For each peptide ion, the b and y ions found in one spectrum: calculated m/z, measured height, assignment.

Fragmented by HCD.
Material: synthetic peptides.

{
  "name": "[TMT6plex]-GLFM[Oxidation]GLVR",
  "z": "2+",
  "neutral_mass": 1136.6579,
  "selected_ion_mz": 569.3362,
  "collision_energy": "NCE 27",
  "peaks": [[175.12,1000,"y1"],[963.55,430,"b7"],[864.49,330,"b6"],[751.40,260,"b5"],[547.34,150,"b3"],[400.28,130,"b2"],[694.38,90,"b4"],[287.19,80,"b1"],[738.40,80,"y6"],[274.19,50,"y2"]]
}

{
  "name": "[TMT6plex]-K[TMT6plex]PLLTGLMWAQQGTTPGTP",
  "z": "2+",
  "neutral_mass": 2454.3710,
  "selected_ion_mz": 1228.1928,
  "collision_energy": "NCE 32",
  "peaks": [[587.43,1000,"b1"],[371.19,730,"y4"],[913.54,670,"b12²⁺"],[785.48,630,"b10²⁺"],[849.51,580,"b11²⁺"],[749.96,570,"b9²⁺"],[1312.84,500,"b8"],[992.58,490,"b14²⁺"],[942.05,460,"b13²⁺"],[1181.80,330,"b7"],[1569.96,310,"b10"],[1498.92,270,"b9"],[1068.72,260,"b6"],[910.65,250,"b4"],[1043.10,250,"b15²⁺"],[472.24,200,"y5"],[797.56,180,"b3"],[1011.70,170,"b5"],[116.07,90,"y1"]]
}

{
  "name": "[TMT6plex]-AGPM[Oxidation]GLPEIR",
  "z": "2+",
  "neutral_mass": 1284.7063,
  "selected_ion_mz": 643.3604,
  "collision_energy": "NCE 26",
  "peaks": [[288.20,1000,"y2"],[998.52,450,"b8"],[175.12,250,"y1"],[301.21,230,"b1"],[772.42,230,"b6"],[985.51,120,"y9"],[358.23,110,"b2"],[514.30,100,"y4"],[1111.60,100,"b9"],[684.40,60,"y6"],[928.49,50,"y8"],[659.34,40,"b5"],[831.44,20,"y7"]]
}

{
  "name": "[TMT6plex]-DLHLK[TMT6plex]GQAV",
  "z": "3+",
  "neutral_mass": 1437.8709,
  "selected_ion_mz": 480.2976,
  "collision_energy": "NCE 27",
  "peaks": [[533.34,1000,"b5²⁺"],[298.17,840,"b3²⁺"],[345.20,600,"b1"],[595.34,440,"b3"],[547.85,400,"y8²⁺"],[625.88,400,"b7²⁺"],[458.28,360,"b2"],[561.86,360,"b6²⁺"],[731.46,320,"y5"],[354.72,240,"b4²⁺"],[189.12,200,"y2"],[844.55,200,"y6"],[422.78,160,"y6²⁺"],[491.31,120,"y7²⁺"],[118.09,80,"y1"],[374.20,80,"y4"],[661.40,80,"b8²⁺"]]
}

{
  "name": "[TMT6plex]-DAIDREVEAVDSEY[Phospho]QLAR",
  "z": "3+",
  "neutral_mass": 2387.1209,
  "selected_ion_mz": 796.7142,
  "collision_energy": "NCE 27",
  "peaks": [[721.87,1000,"b11²⁺"],[946.40,410,"y7"],[175.12,330,"y1"],[765.39,330,"b12²⁺"],[664.36,280,"b10²⁺"],[579.30,270,"b8²⁺"],[644.35,180,"b4"],[872.90,170,"y14²⁺"],[614.82,140,"b9²⁺"],[345.20,130,"b1"],[1061.43,120,"y8"],[514.78,110,"b7²⁺"],[829.91,110,"b13²⁺"],[400.73,90,"b5²⁺"],[465.25,90,"b6²⁺"],[730.33,90,"y5"],[246.16,80,"y2"],[951.42,80,"b14²⁺"],[529.32,50,"b3"],[1071.99,50,"b16²⁺"],[1107.51,50,"b17²⁺"],[359.24,40,"y3"],[1231.54,40,"y10"]]
}